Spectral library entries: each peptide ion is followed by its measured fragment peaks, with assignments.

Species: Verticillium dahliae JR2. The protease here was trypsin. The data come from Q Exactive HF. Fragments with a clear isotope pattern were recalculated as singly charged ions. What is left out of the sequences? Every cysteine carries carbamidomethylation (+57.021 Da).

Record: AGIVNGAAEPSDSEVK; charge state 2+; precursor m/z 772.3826
129.102	4	y1-H2O
147.113	3	y1
172.071	1	internal NG
185.164	3	?
197.128	5	?
201.087	1	internal AE
214.118	4	internal VN
214.155	4	a3
242.150	47	b3
243.109	10	internal NGA
246.183	5	y2
268.163	3	?
271.139	5	internal VNG
297.120	3	?
297.155	5	?
300.120	4	internal PSD
313.224	8	a4
314.144	4	internal NGAA
325.149	6	?
341.219	7	b4
342.175	3	internal VNGA
354.138	3	?
356.191	3	?
368.191	5	?
375.224	2	y3
387.151	1	internal PSDS
393.212	3	?
396.186	4	?
410.237	4	?
411.150	2	?
426.163	1	?
438.233	6	b5-NH3
443.188	1	?
453.209	3	?
455.257	1	b5
462.255	13	y4
467.254	4	?
480.247	1	?
495.256	13	b6-NH3
498.182	6	?
512.284	2	b6
516.192	12	internal PSDSE
566.295	4	b7-NH3
577.279	3	y5
615.261	9	internal PSDSEV
697.394	1	?
743.349	4	?
761.368	100	y7
872.400	11	y8-H2O
890.411	21	y8
961.448	55	y9
1032.489	17	y10
1065.611	9	?
1066.592	3	?
1089.507	45	y11
1091.503	4	?
1168.502	3	?
1185.531	3	y12-H2O
1186.524	14	y12-NH3
1203.548	58	y12
1205.542	5	?
1285.589	3	y13-NH3
1302.624	5	y13
1303.613	6	?
Confidence in the match: confident, 99%

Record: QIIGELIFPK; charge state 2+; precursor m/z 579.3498
83.061	2	?
84.045	4	imm(E-H2O)
84.081	9	imm(K-NH3)
86.097	62	imm(L/I)
87.045	2	?
89.060	2	?
101.072	3	a1
120.081	15	imm(F)
122.976	2	?
129.066	15	?
129.103	21	y1-H2O
130.087	3	y1-NH3
136.075	3	?
147.113	17	y1
169.133	12	?
175.119	3	?
187.072	9	internal GE
196.144	34	?
197.129	49	?
214.155	74	a2
224.140	24	b2-H2O
225.124	9	b2-NH3
226.155	17	y2-H2O
229.552	2	?
242.150	18	b2
242.187	3	?
244.137	4	?
244.166	100	y2
270.183	3	?
300.155	33	internal IGE
305.332	2	?
337.225	8	b3-H2O
338.208	8	b3-NH3
368.218	2	?
374.243	3	internal LIF
385.245	8	?
391.234	56	y3
394.249	3	b4-H2O
395.228	4	b4-NH3
413.240	25	internal IIGE
447.224	9	?
477.784	3	?
498.331	3	?
504.321	11	y4
515.284	3	?
523.288	14	b5-H2O
524.272	5	b5-NH3
526.322	5	?
560.309	14	?
568.310	5	?
617.405	21	y5
636.372	35	b6-H2O
645.399	3	?
673.389	6	?
746.448	8	y6
749.460	21	b7-H2O
750.450	3	?
758.410	4	?
803.467	66	y7
896.520	11	b8-H2O
916.549	43	y8
950.217	3	?
954.537	12	?
1139.685	30	?
Confidence in the match: confident, 99%

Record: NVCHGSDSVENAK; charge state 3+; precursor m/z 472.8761
101.072	6	?
102.056	10	imm(E)
110.072	13	imm(H)
127.087	10	?
129.103	32	y1-H2O
130.086	10	y1-NH3
136.076	8	?
139.050	8	?
141.103	15	?
147.113	18	y1
153.066	10	?
169.097	12	?
175.119	29	?
181.061	27	?
186.124	30	a2
198.087	18	?
218.151	13	y2
251.105	5	?
272.606	7	?
281.070	7	?
298.097	12	?
303.178	13	?
315.166	6	y3-NH3
332.194	13	y3
338.182	100	?
354.153	10	?
381.177	9	?
402.180	6	?
402.246	15	?
424.146	4	?
443.225	17	y4-H2O
453.209	44	?
461.236	31	y4
517.274	19	?
536.245	9	?
560.306	14	y5
561.232	18	?
561.745	6	?
564.241	4	?
578.257	44	?
582.250	18	?
595.282	38	?
611.283	7	?
615.312	7	?
624.336	7	?
646.317	8	?
647.332	10	y6
653.245	10	?
691.305	16	?
864.451	13	?
906.419	14	y9
919.422	13	?
945.471	25	?
990.420	29	?
997.457	4	?
1007.446	10	?
1018.432	8	?
1043.473	11	y10
1145.483	18	?
1170.471	10	?
1185.485	6	y11-H2O
1187.501	18	?
1203.504	17	y11
1398.698	20	?
Confidence in the match: confident, 99%

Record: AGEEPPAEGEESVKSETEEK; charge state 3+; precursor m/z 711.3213
147.113	1	y1
159.077	2	internal GE-CO
169.097	2	internal PA
181.097	1	?
187.072	6	internal GE
213.087	1	internal ET-H2O
227.103	1	internal EP
230.114	2	a3
231.098	1	internal ET
241.082	5	internal EE-H2O
258.108	9	b3
258.145	4	y2-H2O
259.092	7	internal EE
276.156	4	y2
298.103	2	internal GEE-H2O
298.140	2	internal PAE
316.114	5	internal GEE
324.119	2	?
355.161	2	internal PAEG
359.156	2	a4
387.147	4	b4
395.191	2	internal EPPA
471.294	3	?
484.203	2	b5
506.246	3	y4
581.256	2	b6
704.309	1	y6-H2O
722.322	7	y6
797.329	2	?
850.412	5	y7
878.388	2	?
896.399	3	?
1024.489	1	?
1036.509	3	y9
1149.538	2	?
1165.551	3	y10
1351.623	7	y12
1480.643	2	b15-NH3
1480.664	3	y13
1551.682	1	?
1551.702	5	y14
1599.706	2	?
1617.709	1	?
1630.745	3	y15-H2O
1648.732	3	?
1648.758	33	y15
1727.805	6	y16-H2O
1745.810	100	y16
1856.831	4	?
Confidence in the match: confident, 99%

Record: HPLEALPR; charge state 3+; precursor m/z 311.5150
70.066	16	imm(P)
72.082	3	?
84.045	7	imm(E-H2O)
86.097	58	imm(L/I)
102.056	9	imm(E)
103.055	1	?
104.053	1	?
110.072	5	imm(H)
112.087	3	imm(R-NH3)
115.087	4	?
116.071	3	?
120.081	33	?
120.091	1	?
129.103	1	?
130.050	1	?
130.087	1	?
130.097	1	?
136.076	2	?
136.590	4	y2++
140.082	4	?
147.113	3	?
157.108	1	y1-H2O
157.134	4	?
158.093	6	y1-NH3
175.119	46	y1
183.150	6	internal PL-CO
195.113	1	?
203.117	3	?
211.145	5	internal PL
212.140	1	?
234.135	2	?
235.119	26	b2
239.096	1	?
254.161	3	y2-H2O
255.145	13	y2-NH3
271.123	2	?
272.172	100	y2
302.198	3	?
328.695	3	?
330.193	38	b3-H2O
340.187	6	internal PLE
348.203	13	b3
385.256	23	y3
397.210	1	?
403.176	9	?
411.223	5	internal PLEA
456.294	12	y4
459.236	9	b4-H2O
477.246	15	b4
502.277	9	?
508.251	3	?
520.289	9	a5
530.272	12	b5-H2O
548.284	19	b5
585.319	1	?
787.424	23	?
Confidence in the match: confident, 99%

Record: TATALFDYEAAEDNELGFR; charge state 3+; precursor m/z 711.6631
173.092	26	b2
175.119	12	y1
201.087	9	internal EA
226.117	6	?
251.101	7	?
263.101	5	internal FD
293.113	7	internal YE
305.115	6	?
327.166	11	b4-H2O
353.267	100	?
379.211	45	y3
381.297	61	?
408.140	7	internal DYE
440.251	5	b5-H2O
492.293	31	y4
558.200	5	?
621.329	10	y5
702.340	6	b7-H2O
735.376	24	y6
850.404	55	y7
865.411	7	b8-H2O
944.398	6	?
961.436	7	y8-H2O
979.453	49	y8
980.441	10	?
1050.487	59	y9
1121.516	37	y10
1250.555	10	y11
Confidence in the match: confident, 99%